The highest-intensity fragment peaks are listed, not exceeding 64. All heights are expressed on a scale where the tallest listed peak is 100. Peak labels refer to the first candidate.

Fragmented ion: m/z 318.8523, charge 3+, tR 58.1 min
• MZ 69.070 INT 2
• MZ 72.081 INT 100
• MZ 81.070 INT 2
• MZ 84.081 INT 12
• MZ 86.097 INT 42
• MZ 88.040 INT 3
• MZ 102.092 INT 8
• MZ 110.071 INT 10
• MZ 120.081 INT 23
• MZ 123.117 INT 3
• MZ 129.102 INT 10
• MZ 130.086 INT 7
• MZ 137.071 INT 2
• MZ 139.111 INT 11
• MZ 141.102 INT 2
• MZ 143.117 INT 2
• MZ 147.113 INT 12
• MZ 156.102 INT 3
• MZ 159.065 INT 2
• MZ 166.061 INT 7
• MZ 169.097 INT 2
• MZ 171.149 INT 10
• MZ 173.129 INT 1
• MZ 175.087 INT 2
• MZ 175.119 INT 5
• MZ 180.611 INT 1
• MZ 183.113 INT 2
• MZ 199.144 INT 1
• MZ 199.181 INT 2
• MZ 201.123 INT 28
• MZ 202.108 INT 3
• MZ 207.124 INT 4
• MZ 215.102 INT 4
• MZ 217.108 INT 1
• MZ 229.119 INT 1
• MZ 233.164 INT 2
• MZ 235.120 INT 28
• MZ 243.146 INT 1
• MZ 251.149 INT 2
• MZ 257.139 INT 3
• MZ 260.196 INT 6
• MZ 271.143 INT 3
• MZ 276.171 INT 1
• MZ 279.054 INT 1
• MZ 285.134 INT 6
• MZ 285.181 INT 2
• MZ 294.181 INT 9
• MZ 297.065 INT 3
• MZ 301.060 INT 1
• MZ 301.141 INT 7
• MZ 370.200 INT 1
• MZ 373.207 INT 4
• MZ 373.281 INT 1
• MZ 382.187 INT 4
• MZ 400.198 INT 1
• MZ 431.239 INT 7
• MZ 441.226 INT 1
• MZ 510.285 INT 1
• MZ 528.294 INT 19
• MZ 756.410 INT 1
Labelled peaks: y1 +K (147.113) | y2 +F (294.181) | y3 +H (431.239) | y4 +P (528.294) | y6 +DI (756.410) | b2 +VV (199.144) | y1-H2O (129.102) | y1-NH3 (130.086) | y2-H2O (276.171) | y4-H2O (510.285) | a2 (171.149) | internal DI-CO (201.123) | internal PH-CO (207.124) | internal VD (215.102) | internal DI (229.119) | internal PH (235.120) | internal HF-CO (257.139) | internal HF (285.134) | internal PHF (382.187) | immonium V (72.081) | immonium K-NH3 (84.081) | immonium L/I (86.097) | immonium D (88.040) | immonium H (110.071) | immonium F (120.081)
Candidates: {"VVDIPHFK": "99%"}
Modified residues: none
Elemental formula: C46H71N11O11
Calculated monoisotopic mass: 953.5335 Da
Mass error: +1.7 ppm
Explained intensity: 77%
Cleavages seen: 5 of 7
Organism: Schistosoma mansoni
Precursor neutral mass: 953.535 Da

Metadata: The material is from Schistosoma mansoni. Protease for the digest: trypsin.